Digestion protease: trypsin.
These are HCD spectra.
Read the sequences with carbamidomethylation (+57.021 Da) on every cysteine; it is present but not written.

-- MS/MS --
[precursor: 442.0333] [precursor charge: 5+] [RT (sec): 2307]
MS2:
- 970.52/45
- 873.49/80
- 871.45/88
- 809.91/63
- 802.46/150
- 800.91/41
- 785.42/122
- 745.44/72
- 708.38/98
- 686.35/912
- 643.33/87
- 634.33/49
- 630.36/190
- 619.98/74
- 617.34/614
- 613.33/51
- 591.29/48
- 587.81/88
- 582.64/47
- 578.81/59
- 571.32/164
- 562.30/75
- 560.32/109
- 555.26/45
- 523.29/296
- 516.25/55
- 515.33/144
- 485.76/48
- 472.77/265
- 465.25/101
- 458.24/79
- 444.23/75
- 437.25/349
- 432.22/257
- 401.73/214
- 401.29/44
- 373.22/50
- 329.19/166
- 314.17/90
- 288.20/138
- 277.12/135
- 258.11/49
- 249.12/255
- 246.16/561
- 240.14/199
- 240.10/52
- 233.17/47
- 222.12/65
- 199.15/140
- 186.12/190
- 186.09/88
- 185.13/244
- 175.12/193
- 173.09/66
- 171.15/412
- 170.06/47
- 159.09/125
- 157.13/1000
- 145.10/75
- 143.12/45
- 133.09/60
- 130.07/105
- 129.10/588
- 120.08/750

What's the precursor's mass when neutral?
The value is 2205.130 Da, the product of (m/z − 1.00728) and 5.

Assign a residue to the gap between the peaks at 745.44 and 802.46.
Between the peaks lies a gap of 57.02, matching glycine (G), for which the residue mass is 57.02.

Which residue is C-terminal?
Arginine (R)

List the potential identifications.
ALFEKWEQETAAGKGKGEAR
Posterior probability: 99%
Other candidates: nothing close

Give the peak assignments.
157.13 = a2, 120.08 = imm(F), 617.34 = y6, 246.16 = y2, 437.25 = y9(2+), 523.29 = y11(2+), 472.77 = y10(2+), 432.22 = y4, 249.12 = FE-CO internal, 185.13 = b2, 401.73 = y8(2+), 175.12 = y1, 186.12 = GK internal, 571.32 = b5-H2O, 802.46 = y8, 277.12 = FE internal, 159.09 = imm(W), 785.42 = y8-NH3, 560.32 = y5, 587.81 = y12(2+), 643.33 = y13-NH3(2+), 873.49 = y9, 145.10 = TA-CO internal, 444.23 = b7-NH3(2+), 745.44 = y7, 173.09 = TA internal, 578.81 = y12-H2O(2+), 240.10 = EQ-H2O internal, 373.22 = y7(2+), 258.11 = EQ internal, 591.29 = FEKW internal, 582.64 = y16(3+)

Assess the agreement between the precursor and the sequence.
We calculate m/z 442.0308, so the error is +5.6 ppm.

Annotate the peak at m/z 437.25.
The annotation at m/z 437.25 is y9(2+), which stands for the last 9 residues (AGKGKGEAR), charge 2+.